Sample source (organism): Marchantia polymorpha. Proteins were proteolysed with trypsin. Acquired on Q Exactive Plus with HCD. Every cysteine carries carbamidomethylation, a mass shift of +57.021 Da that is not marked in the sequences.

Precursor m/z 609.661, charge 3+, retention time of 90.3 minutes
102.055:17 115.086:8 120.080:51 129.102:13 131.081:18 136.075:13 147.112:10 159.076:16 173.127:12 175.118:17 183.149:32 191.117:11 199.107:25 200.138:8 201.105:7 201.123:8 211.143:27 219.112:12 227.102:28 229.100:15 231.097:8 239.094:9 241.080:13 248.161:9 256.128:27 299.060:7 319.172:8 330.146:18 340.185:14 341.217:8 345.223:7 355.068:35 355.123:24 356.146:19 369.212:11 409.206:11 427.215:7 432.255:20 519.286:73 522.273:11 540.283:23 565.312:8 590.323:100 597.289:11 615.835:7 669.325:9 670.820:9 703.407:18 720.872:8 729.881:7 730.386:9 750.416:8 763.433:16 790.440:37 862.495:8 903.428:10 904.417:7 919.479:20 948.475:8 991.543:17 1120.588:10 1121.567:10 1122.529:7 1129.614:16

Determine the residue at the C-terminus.
Residue: arginine (R).

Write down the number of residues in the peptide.
18 residues long.

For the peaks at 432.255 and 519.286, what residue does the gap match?
The interval measures 87.031 and matches serine (S), residue mass 87.032.

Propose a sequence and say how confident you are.
SAPLPMTPLESLASSAVR, very high

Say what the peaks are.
[(102.055, "imm. E"), (131.081, "a2"), (159.076, "b2"), (175.118, "y1"), (256.128, "b3"), (330.146, "internal-PMT"), (340.185, "internal-PLE"), (341.217, "a4"), (345.223, "y3"), (369.212, "b4"), (427.215, "internal-PLES"), (432.255, "y4"), (519.286, "y5"), (540.283, "internal-PLPMT"), (565.312, "y11^2"), (590.323, "y6"), (615.835, "y12^2"), (669.325, "internal-PMTPLE"), (703.407, "y7"), (720.872, "y14-H2O^2"), (729.881, "y14^2"), (730.386, "y14^2 isotope"), (790.440, "y8"), (919.479, "y9"), (1129.614, "y11")]

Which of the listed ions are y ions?
y1, y3, y4, y5, y6, y7, y8, y9, y11, y12 and y14.

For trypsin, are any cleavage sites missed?
Count: 0.

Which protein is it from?
Pyruvate kinase (AXG93_626s1010, A0A176W228), residues 514 to 531 (other genes whose proteins hold it: 2).